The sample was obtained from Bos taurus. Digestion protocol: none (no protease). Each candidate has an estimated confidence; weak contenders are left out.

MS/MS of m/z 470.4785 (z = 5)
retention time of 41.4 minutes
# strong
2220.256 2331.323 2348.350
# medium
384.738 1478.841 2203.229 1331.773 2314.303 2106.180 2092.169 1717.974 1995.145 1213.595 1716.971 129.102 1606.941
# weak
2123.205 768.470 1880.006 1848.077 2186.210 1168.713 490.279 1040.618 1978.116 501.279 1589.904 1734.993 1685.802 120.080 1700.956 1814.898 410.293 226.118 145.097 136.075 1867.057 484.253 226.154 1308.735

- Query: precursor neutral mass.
  2347.356 Da, found by subtracting 1.00728 from the m/z and multiplying the difference by 5.

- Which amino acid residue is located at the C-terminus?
  Lysine, written K.

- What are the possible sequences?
    KPQFLQKFYKIRLPEREK (prob. 0.99)

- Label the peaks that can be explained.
  120.080 is imm(F); 129.102 is y1-H2O; 136.075 is imm(Y); 226.118 is int(PQ); 226.154 is b2; 484.253 is b4-NH3; 501.279 is b4; 1040.618 is y8; 1168.713 is y9; 1308.735 is b10; 1331.773 is y10; 1478.841 is y11; 1589.904 is y12-NH3; 1606.941 is y12; 1716.971 is y13-H2O; 1717.974 is y13-NH3; 1734.993 is y13; 1848.077 is y14; 1978.116 is y15-NH3; 1995.145 is y15; 2106.180 is y16-NH3; 2123.205 is y16; 2203.229 is y17-NH3; 2220.256 is y17; 2348.350 is prec

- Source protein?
  FAT atypical cadherin 1 (FAT1, A0A3Q1M5W5), residues 1242 to 1259.

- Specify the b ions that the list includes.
  b2, b4 and b10.

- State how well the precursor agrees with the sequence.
  Compared with the calculated m/z (470.4778), the error amounts to +1.4 ppm.

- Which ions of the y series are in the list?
  y8, y9, y10, y11, y12, y13, y14, y15, y16 and y17.